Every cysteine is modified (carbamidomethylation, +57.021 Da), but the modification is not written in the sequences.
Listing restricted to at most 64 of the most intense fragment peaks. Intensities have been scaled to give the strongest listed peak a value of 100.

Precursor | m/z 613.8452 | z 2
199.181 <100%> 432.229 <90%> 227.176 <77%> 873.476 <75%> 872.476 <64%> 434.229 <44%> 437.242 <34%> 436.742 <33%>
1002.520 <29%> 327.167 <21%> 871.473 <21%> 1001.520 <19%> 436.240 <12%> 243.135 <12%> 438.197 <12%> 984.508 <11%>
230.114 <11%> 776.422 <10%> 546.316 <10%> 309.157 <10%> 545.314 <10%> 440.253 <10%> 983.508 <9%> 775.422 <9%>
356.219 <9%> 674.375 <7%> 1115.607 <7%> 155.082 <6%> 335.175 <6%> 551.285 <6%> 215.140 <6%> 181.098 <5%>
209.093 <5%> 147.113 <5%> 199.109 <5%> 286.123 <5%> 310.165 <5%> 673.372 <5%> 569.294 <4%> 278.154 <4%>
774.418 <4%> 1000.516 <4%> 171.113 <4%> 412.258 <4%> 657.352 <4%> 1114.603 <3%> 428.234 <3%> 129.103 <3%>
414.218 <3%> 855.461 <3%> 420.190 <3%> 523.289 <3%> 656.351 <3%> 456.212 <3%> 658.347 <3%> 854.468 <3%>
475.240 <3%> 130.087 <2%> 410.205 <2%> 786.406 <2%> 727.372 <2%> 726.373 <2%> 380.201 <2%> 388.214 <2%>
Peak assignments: y1+ = 147.113, y2+ = 278.154, y3+ = 335.175, y4+ = 432.229, y5+ = 545.314, y6+ = 673.372, y7+ = 774.418, y8+ = 871.473, y8++ = 436.240, y9+ = 1000.516, b2+ = 227.176, b3+ = 356.219, y1-H2O+ = 129.103, y1-NH3+ = 130.087, y4-H2O+ = 414.218, y6-NH3+ = 656.351, a2+ = 199.181, internal-PGM = 286.123, internal-PTQ-H2O = 309.157, internal-PTQ = 327.167, internal-PTQI = 440.253, internal-EPTQ = 456.212
Interpretation: ILEPTQIPGMK
Chance of being right: 99%
Lower-ranked matches: -
Calculated mass: 1225.6740 Da
Precursor error: +1.5 ppm
Protein: Ecto-ADP-ribosyltransferase 3 (ART3, Q13508)

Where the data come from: The sample originates from Homo sapiens. Digestion protease: trypsin. These are HCD spectra.